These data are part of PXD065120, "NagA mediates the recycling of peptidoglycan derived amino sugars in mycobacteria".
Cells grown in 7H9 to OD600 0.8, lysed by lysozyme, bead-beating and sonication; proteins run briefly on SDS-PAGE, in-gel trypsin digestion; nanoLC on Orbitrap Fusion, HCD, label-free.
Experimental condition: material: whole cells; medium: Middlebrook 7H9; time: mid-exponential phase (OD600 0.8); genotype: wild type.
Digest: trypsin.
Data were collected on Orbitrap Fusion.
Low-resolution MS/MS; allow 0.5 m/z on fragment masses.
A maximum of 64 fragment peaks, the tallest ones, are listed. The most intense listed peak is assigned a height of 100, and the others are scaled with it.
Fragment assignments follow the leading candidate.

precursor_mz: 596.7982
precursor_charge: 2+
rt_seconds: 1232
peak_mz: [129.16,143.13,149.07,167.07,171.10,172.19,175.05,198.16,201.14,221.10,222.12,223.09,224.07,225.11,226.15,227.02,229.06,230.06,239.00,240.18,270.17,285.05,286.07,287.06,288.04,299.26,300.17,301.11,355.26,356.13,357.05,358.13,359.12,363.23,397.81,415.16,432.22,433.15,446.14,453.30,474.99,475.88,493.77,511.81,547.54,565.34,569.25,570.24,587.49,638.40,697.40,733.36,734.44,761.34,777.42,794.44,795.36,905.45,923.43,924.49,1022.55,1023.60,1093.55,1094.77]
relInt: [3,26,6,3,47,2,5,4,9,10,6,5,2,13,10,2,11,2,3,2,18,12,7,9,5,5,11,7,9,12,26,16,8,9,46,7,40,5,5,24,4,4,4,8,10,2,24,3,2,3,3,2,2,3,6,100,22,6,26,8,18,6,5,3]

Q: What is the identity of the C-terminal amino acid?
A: R (arginine).

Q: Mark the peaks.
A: 143.13 is a(2); 171.10 is b(2); 175.05 is y(1); 270.17 is b(3); 397.81 is y(6)²⁺; 415.16 is y(3)-NH3; 432.22 is y(3); 433.15 is y(3)+i; 453.30 is y(7)-H2O²⁺; 511.81 is y(8)²⁺; 547.54 is y(9)²⁺; 569.25 is y(4); 570.24 is y(4)+i; 697.40 is y(5); 761.34 is b(7); 777.42 is y(6)-NH3; 794.44 is y(6); 795.36 is y(6)+i; 905.45 is y(7)-H2O; 923.43 is y(7); 924.49 is y(7)+i; 1022.55 is y(8); 1023.60 is y(8)+i; 1093.55 is y(9)

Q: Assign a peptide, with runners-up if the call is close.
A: VAVEPQHPC[Carbamidomethyl]R - 0.99

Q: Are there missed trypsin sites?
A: None were missed.

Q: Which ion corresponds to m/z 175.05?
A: The peak at m/z 175.05 belongs to y(1), i.e. the last residue (R), charge 1+.